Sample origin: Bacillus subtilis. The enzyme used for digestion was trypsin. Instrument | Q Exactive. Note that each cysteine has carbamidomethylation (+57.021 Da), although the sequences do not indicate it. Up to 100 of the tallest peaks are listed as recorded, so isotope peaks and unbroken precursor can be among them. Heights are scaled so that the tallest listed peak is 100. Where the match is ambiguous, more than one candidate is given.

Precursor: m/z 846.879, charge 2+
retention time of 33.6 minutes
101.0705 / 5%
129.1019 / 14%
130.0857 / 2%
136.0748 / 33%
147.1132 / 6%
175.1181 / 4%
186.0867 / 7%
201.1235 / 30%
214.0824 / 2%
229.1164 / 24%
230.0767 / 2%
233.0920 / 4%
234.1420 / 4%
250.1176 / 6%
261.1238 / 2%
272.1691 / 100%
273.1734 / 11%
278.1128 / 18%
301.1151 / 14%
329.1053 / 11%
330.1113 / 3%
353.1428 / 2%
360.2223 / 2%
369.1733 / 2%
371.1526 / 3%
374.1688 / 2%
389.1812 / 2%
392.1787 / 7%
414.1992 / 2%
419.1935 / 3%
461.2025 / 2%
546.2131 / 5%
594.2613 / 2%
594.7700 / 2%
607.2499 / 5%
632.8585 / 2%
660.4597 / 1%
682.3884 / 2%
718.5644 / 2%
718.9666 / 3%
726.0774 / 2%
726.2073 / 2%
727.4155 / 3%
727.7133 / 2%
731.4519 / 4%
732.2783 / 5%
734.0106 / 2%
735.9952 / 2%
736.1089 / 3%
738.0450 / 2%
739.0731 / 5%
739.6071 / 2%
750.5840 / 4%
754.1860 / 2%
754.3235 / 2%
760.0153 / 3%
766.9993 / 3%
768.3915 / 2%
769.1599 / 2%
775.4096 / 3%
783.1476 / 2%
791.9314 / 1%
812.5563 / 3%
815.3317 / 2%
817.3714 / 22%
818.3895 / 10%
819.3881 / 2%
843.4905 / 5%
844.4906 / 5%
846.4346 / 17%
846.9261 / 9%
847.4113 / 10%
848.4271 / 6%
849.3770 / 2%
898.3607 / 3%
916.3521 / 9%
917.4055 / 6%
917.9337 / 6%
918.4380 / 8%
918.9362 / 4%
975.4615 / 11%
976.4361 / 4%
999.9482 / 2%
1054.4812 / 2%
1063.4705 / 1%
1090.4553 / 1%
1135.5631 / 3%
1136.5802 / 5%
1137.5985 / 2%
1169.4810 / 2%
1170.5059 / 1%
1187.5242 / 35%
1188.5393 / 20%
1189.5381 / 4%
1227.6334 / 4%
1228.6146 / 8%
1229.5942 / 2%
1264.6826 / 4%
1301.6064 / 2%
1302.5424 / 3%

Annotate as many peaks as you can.
y1+ +R at 175.1181, y2+ +P at 272.1691, y7+ at 817.3714, y8+ +T at 918.4380, y9+ +G at 975.4615, y10+ +D at 1090.4553, y11+ +P at 1187.5242, y11++ at 594.2613, b2+ +DI at 229.1164, b3+ +Y at 392.1787, y11-NH3+ at 1170.5059, b3-H2O+ at 374.1688, a2+ at 201.1235, int(YN-CO) at 250.1176, int(YN) at 278.1128, int(PDGT) at 371.1526, int(PFEGD) at 546.2131, imm Y at 136.0748, y2+ isotope at 273.1734

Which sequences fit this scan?
DIYNPDGTPFEGDPR, very high

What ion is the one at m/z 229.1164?
For m/z 229.1164, the assignment is b2+: the first 2 residues (DI), charge 1+.

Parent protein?
Glutamine synthetase (glnA, P12425), residues 95 to 109.

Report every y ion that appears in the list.
y1, y2, y7, y8, y9, y10 and y11.